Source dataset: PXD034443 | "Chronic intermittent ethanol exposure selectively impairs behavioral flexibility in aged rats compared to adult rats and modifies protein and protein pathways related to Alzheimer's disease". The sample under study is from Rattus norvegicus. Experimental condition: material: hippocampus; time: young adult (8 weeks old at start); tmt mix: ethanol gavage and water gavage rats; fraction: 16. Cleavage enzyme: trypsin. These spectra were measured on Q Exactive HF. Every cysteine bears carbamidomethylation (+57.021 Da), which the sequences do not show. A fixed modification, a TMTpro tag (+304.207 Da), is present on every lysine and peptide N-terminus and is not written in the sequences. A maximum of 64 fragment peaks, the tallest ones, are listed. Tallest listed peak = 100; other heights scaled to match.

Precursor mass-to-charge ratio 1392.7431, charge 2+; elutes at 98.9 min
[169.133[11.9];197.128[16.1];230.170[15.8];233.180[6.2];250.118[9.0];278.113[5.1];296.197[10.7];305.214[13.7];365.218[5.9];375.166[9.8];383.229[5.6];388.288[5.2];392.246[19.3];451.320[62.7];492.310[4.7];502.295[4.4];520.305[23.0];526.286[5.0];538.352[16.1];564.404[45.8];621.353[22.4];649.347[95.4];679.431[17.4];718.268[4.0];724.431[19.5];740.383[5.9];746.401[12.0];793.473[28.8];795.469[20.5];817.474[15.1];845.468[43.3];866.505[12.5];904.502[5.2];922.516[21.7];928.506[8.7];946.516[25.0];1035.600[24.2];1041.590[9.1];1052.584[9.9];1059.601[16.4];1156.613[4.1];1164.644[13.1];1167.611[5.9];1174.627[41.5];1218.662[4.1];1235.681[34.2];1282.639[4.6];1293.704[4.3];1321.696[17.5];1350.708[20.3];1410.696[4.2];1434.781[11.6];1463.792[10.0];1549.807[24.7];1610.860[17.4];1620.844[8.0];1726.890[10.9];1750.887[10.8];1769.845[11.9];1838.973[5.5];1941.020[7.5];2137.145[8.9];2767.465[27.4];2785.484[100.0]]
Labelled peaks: {"y1 +K": 451.320, "y2 +I": 564.404, "y3 +D": 679.431, "y4 +N": 793.473, "y5 +E": 922.516, "y6 +L": 1035.600, "y7 +E": 1164.644, "y8 +A": 1235.681, "y9 +D": 1350.708, "y10 +L": 1463.792, "y11 +F": 1610.860, "y13 +LD": 1838.973, "b1 +S": 392.246, "b2 +Q": 520.305, "b3 +E": 649.347, "b4 +P": 746.401, "b5 +V": 845.468, "b6 +T": 946.516, "b7 +L": 1059.601, "b8 +D": 1174.627, "b9 +F": 1321.696, "b10 +L": 1434.781, "b11 +D": 1549.807, "b12 +A": 1620.844, "y5-H2O": 904.502, "y8-NH3": 1218.662, "b2-H2O": 502.295, "b6-H2O": 928.506, "b7-H2O": 1041.590, "b8-H2O": 1156.613, "a2": 492.310, "a3": 621.353, "a5": 817.474, "a9": 1293.704, "int PV-CO": 169.133, "int PV": 197.128, "int PVTLD": 526.286, "intact tag": 305.214}
Candidate: SQEPVTLDFLDAELENDIK (confidence 0.99)
Modifications: only the fixed ones; Calculated mass: 2783.4726 Da; Explained intensity: 68%; Bond coverage: 18 of 18; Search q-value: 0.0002; Taxon: Rattus norvegicus